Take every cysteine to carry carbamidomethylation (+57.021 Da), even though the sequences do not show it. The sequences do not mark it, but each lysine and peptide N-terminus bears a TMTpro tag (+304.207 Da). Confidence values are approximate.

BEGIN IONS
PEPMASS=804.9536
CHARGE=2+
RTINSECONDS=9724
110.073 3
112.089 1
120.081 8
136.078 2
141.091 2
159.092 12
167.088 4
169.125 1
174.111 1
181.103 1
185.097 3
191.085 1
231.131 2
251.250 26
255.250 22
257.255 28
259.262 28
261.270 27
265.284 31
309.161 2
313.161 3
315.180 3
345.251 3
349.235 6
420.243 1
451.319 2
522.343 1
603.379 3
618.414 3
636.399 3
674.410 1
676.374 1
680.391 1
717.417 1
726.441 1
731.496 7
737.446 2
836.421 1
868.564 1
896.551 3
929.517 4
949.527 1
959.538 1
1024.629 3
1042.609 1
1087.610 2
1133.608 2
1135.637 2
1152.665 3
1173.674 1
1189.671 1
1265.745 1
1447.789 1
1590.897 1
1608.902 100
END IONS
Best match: DFLPSLWASIR (prob. 0.90)
Modifications: only the fixed ones | Formula: C70[13C]7H118N16[15N]2O19 | Monoisotopic mass: 1607.8996 Da | Mass error: -4.3 ppm | Backbone bonds with an ion: 3 of 10 | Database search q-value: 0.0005 | Organism: Cricetulus griseus | Precursor neutral mass: 1607.893 Da
Interpreted peaks:
precursor 1608.902
immonium W 159.092
immonium F 120.081
y8 929.517
y9 1042.609
b3 680.391
b1 420.243
b6-H2O 959.538
y10 1189.671

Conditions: Taxon: Cricetulus griseus. Recorded for this sample: run type: fraction series; strain: CHO-K1 GS; material: cells; extract: tryptic peptides, high pH reversed-phase fraction; fraction: fraction 4. Proteolysis was carried out with trypsin. Note that the instrument was timsTOF Pro.